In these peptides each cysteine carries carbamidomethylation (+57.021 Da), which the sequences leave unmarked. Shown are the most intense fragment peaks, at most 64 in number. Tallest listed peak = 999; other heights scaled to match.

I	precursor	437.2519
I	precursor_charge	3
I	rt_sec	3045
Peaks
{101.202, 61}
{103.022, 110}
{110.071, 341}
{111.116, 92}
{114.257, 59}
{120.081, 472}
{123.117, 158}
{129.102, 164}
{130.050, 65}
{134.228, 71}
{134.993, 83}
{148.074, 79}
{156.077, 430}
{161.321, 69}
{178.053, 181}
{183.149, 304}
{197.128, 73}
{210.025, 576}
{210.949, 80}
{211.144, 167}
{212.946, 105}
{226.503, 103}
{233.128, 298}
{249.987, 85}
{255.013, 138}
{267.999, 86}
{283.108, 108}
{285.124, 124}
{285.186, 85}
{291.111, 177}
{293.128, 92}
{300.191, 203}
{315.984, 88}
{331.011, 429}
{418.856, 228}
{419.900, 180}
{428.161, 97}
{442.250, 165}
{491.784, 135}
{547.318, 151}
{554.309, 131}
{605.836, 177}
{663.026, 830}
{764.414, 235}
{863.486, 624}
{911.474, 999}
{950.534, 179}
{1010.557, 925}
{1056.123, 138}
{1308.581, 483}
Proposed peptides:
1. VPYPRIHFPLA (confidence 90%)
Modifications: none
Elemental formula: C65H96N16O13
Error: -0.3 ppm
Matched intensity: 28%
Bond coverage: 5 of 10
Interpreted peaks:
mz,ion
110.071,immonium H
120.081,immonium F
197.128,b2
300.191,y3
554.309,b9++
605.836,y10++
764.414,int PYPRIH
863.486,b7
1010.557,b8

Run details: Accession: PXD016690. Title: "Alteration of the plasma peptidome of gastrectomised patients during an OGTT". Source organism: Homo sapiens. The sample: material: blood plasma; extract: acetonitrile precipitation and HLB solid-phase extraction (peptides). No protease digestion was performed before the peptides were measured. MS used: Q Exactive.